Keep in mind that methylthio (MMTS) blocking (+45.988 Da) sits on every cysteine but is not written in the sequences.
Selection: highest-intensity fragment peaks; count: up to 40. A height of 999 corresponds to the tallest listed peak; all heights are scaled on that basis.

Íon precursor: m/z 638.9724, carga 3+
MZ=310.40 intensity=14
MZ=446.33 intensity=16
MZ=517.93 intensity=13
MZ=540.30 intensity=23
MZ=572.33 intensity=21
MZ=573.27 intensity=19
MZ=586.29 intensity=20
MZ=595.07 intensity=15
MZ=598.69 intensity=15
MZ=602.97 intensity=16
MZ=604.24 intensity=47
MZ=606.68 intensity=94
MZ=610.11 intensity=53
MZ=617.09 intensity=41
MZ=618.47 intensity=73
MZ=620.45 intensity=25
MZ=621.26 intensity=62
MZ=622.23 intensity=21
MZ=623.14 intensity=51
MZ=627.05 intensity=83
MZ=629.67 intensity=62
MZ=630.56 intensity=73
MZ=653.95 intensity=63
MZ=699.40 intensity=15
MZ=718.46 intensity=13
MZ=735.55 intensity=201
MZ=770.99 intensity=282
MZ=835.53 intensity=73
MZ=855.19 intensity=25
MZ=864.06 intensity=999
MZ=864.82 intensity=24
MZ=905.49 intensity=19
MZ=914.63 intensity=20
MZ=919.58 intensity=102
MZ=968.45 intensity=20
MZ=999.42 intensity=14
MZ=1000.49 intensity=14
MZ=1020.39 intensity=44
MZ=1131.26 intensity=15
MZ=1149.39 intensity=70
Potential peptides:
1. STGEAYVQFVDKENAEK	0.99
Modifications: none; Chemical formula: C83H127N21O31; Monoisotopic mass: 1913.9007 Da; Intensity explained: 60%; Protein match: RRM domain-containing protein (BEMITA_LOCUS3482, A0A9P0CDV2); Residues: 245-261; Taxon: Bemisia tabaci
Peak identities: 864.06 -> y(15)++, 770.99 -> y(13)++, 735.55 -> y(12)++, 835.53 -> y(14)++, 653.95 -> y(11)++, 610.11 -> y(16)+++, 540.30 -> y(9)++, 572.33 -> y(5)-H2O

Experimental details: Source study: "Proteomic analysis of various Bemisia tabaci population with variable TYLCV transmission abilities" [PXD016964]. This sample is of Bemisia tabaci origin. Sample conditions: material: whole adult insects; medium: cotton seedlings. The digestion used trypsin. The spectra were recorded on LTQ Orbitrap Velos. Expect fragment mass errors of up to 0.5 m/z.